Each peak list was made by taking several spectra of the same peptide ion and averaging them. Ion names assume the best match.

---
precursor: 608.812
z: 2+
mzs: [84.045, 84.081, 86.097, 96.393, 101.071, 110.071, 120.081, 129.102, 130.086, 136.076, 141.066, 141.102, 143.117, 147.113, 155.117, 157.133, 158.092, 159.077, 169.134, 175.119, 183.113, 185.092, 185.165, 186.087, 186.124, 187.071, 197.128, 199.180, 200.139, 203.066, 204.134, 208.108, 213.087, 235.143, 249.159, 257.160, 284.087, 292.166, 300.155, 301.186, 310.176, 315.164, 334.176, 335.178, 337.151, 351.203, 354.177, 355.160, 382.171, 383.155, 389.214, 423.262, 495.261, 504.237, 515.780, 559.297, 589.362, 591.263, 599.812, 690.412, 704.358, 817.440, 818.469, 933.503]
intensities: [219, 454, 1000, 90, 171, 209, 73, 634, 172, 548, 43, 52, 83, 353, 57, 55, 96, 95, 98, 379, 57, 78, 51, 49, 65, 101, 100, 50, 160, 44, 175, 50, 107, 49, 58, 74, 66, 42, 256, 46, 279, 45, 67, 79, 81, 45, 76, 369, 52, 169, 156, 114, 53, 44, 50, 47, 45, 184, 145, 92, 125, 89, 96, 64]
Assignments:
- 175.119: y1
- 589.362: y5
- 690.412: y6
- 818.469: y7
- 933.503: y8
- 515.780: y9²⁺
- 187.071: b2
- 158.092: y1-NH3
- 257.160: y2-NH3
- 159.077: a2
- 599.812: precursor-H2O²⁺
- 84.045: Q-NH3 immonium
- 86.097: L/I immonium
- 101.071: Q immonium
First choice: DAPDQTTTIVR (prob. 99%)
Molecular formula: C50H85N15O20
Backbone bonds with an ion: 6 of 10
Protein's organism: Escherichia coli

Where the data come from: The sample under study is from Escherichia coli. The spectra were recorded with HCD fragmentation.